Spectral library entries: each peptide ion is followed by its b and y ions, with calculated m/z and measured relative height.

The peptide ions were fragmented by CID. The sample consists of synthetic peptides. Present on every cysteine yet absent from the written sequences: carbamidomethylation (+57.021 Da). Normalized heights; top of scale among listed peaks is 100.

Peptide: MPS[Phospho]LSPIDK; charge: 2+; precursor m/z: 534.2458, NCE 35
229.1005  11.0 "b2"
262.1397  10.0 "y2"
280.1579  2.0 "y5 2+"
375.2238  3.0 "y3"
396.0989  5.0 "b3"
420.1992  15.0 "y7 2+"
468.7255  100.0 "y8 2+"
472.2766  20.0 "y4"
509.1830  11.0 "b4"
559.3086  21.0 "y5"
596.2150  6.0 "b5"
672.3926  7.0 "y6"
693.2678  4.0 "b6"
806.3518  7.0 "b7"
839.3911  23.0 "y7"
921.3787  8.0 "b8"
936.4438  11.0 "y8"

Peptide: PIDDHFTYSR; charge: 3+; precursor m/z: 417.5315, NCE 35
175.1190  2.0 "y1"
211.1441  11.0 "b2"
262.1510  4.0 "y2"
263.6346  1.0 "y4 2+"
289.6321  32.0 "b5 2+"
326.1711  14.0 "b3"
337.1689  15.0 "y5 2+"
363.1663  27.0 "b6 2+"
405.6983  100.0 "y6 2+"
425.2143  26.0 "y3"
441.1980  10.0 "b4"
463.2118  26.0 "y7 2+"
495.2218  1.0 "b8 2+"
520.7252  74.0 "y8 2+"
526.2620  74.0 "y4"
538.7378  2.0 "b9 2+"
577.2673  46.0 "y9 2+"
578.2569  61.0 "b5"
673.3304  23.0 "y5"

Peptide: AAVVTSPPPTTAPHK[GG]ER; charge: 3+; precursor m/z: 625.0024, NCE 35
242.1499  6.0 "b3"
341.2183  8.0 "b4"
342.1828  2.0 "y4 2+"
390.7092  2.0 "y5 2+"
442.2660  8.0 "b5"
527.2755  2.0 "y8 2+"
529.2980  21.0 "b6"
546.2994  2.0 "y3"
575.8018  7.0 "y9 2+"
672.8546  100.0 "y11 2+"
716.3706  37.0 "y12 2+"
766.8944  55.0 "y13 2+"
780.4111  9.0 "y5"
816.4286  21.0 "y14 2+"
851.4482  2.0 "y6"
865.9628  2.0 "y15 2+"
952.4959  1.0 "y7"

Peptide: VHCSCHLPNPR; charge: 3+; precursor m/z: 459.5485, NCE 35
175.1190  1.0 "y1"
237.1346  19.0 "b2"
242.1373  3.0 "y4 2+"
242.6023  2.0 "b4 2+"
272.1717  2.0 "y2"
298.6794  3.0 "y5 2+"
367.2088  3.0 "y6 2+"
386.2146  2.0 "y3"
391.1471  48.0 "b6 2+"
397.1653  3.0 "b3"
447.6891  51.0 "b7 2+"
483.2674  96.0 "y4"
484.1973  24.0 "b4"
490.7402  6.0 "y8 2+"
553.2369  3.0 "b9 2+"
570.7555  100.0 "y9 2+"
596.3515  10.0 "y5"
639.2850  9.0 "y10 2+"
644.2279  3.0 "b5"
781.2869  12.0 "b6"
894.3709  2.0 "b7"

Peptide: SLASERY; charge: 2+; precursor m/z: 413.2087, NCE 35
182.0812  7.0 "y1"
201.1234  37.0 "b2"
272.1605  11.0 "b3"
313.1506  3.0 "y5 2+"
338.1823  1.0 "y2"
359.1925  3.0 "b4"
369.6927  1.0 "y6 2+"
467.2249  5.0 "y3"
554.2569  23.0 "y4"
625.2940  100.0 "y5"
644.3362  6.0 "b6"

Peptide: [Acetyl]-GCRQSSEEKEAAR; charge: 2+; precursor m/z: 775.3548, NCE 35
246.1561  4.0 "y2"
260.0699  7.0 "b2"
317.1932  51.0 "y3"
416.1711  35.0 "b3"
416.7116  8.0 "y7 2+"
424.1718  2.0 "b7 2+"
446.2358  13.0 "y4"
544.2296  16.0 "b4"
552.7405  6.0 "b9 2+"
574.3307  86.0 "y5"
617.2618  12.0 "b10 2+"
631.2617  11.0 "b5"
645.8235  22.0 "y11 2+"
652.7804  6.0 "b11 2+"
688.2990  7.0 "b12 2+"
703.3734  77.0 "y6"
718.2937  30.0 "b6"
725.8388  18.0 "y12 2+"
832.4159  8.0 "y7"
847.3363  86.0 "b7"
919.4479  14.0 "y8"
976.3789  100.0 "b8"
1006.4800  35.0 "y9"
1104.4739  25.0 "b9"
1134.5386  53.0 "y10"
1233.5165  28.0 "b10"
1304.5536  2.0 "b11"
1375.5907  27.0 "b12"
1450.6703  1.0 "y12"

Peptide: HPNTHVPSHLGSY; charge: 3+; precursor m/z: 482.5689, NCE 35
182.0812  5.0 "y1"
235.1190  3.0 "b2"
269.1132  5.0 "y2"
294.1379  53.0 "b5 2+"
326.1347  3.0 "y3"
343.6721  79.0 "b6 2+"
380.6848  31.0 "y7 2+"
430.2191  15.0 "y8 2+"
435.7145  5.0 "b8 2+"
439.2187  9.0 "y4"
450.2096  8.0 "b4"
498.7485  1.0 "y9 2+"
504.2439  12.0 "b9 2+"
549.2723  5.0 "y10 2+"
560.7859  7.0 "b10 2+"
576.2776  2.0 "y5"
587.2685  51.0 "b5"
589.2967  8.0 "b11 2+"
606.2938  3.0 "y11 2+"
632.8127  6.0 "b12 2+"
654.8202  32.0 "y12 2+"
663.3097  3.0 "y6"
686.3369  14.0 "b6"
760.3624  100.0 "y7"
859.4308  5.0 "y8"